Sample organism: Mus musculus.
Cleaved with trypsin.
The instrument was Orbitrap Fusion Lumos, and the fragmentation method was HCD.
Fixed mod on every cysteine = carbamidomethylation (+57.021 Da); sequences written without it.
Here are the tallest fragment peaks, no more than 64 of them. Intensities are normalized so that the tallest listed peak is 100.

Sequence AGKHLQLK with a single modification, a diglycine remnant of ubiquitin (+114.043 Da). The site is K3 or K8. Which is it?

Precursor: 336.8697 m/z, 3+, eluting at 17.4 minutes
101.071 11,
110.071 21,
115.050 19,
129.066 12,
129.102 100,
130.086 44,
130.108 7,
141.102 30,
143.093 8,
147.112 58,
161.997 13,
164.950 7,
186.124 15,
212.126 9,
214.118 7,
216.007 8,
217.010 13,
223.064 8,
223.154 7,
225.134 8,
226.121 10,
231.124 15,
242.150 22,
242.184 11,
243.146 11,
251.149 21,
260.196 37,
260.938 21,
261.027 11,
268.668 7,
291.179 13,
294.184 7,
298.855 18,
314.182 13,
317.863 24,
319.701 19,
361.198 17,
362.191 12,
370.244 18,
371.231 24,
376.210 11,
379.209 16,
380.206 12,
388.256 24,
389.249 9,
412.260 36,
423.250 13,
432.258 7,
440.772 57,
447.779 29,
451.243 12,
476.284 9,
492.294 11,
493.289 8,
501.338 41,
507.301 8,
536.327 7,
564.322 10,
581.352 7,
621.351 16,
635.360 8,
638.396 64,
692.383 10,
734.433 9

There is a fit between y1 at 147.112, y4 at 501.338 and y5 at 638.396 and K3, and none between y1 at 147.112, y4 at 501.338 and y5 at 638.396 and K8. Position of the modification: K3. Written out: AGK[GG]HLQLK.

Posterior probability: 99%
What each peak is: 101.071 is a2; 110.071 is H immonium; 129.066 is b2; 129.102 is y1-H2O; 130.086 is y1-NH3; 147.112 is y1; 242.184 is y2-H2O; 260.196 is y2; 294.184 is y6^3+; 319.701 is y5^2+; 370.244 is y3-H2O; 371.231 is y3-NH3; 379.209 is internal-HLQ; 388.256 is y3; 432.258 is y6-NH3^2+; 440.772 is y6^2+; 492.294 is internal-HLQL; 493.289 is internal-K[GG]HL; 501.338 is y4; 621.351 is b5; 638.396 is y5